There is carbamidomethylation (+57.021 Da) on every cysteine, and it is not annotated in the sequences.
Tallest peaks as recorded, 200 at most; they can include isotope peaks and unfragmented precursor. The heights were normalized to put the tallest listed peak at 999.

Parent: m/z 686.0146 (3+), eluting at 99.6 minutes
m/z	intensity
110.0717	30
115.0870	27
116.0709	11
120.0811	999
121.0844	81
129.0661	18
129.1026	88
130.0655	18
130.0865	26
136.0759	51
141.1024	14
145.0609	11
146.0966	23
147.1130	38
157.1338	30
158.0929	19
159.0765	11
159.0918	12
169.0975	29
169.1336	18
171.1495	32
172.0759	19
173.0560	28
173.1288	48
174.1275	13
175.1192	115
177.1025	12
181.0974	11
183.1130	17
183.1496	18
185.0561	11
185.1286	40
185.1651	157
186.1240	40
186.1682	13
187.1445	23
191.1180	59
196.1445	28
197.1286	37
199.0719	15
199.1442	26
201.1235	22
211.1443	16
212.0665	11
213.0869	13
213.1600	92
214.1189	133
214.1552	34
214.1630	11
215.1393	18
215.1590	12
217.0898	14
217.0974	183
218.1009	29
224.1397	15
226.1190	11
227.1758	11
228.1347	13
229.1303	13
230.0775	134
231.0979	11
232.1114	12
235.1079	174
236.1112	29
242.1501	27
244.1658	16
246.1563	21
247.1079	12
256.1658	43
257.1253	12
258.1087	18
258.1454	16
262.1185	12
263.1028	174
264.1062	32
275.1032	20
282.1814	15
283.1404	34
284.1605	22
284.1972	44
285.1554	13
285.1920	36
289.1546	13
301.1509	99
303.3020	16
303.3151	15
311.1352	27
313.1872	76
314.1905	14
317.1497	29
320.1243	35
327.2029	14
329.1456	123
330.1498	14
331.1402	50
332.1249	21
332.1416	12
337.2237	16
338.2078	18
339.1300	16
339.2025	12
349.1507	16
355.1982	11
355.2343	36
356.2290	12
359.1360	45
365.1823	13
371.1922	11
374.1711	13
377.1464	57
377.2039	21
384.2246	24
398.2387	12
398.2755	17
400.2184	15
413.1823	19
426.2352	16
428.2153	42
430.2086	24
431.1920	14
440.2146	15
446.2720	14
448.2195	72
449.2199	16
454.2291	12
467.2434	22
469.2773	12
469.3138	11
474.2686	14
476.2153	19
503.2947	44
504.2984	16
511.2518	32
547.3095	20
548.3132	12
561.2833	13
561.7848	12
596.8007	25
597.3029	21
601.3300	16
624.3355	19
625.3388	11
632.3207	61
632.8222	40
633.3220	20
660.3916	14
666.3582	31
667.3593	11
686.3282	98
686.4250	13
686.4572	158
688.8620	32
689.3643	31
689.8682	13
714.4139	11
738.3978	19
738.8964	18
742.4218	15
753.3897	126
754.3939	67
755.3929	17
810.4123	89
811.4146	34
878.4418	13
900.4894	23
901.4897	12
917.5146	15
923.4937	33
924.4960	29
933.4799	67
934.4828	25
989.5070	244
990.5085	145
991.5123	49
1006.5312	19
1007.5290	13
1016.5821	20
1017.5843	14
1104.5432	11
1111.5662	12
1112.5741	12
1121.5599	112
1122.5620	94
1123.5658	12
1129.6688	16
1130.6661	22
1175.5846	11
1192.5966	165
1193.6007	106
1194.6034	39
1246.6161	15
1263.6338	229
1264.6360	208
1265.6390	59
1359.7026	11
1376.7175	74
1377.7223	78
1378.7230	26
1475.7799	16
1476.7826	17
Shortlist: none found

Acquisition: This one is from Mus musculus. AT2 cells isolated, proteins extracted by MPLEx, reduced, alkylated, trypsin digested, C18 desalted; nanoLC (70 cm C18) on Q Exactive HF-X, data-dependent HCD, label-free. Digestion protease: trypsin. Fragmentation was done with HCD.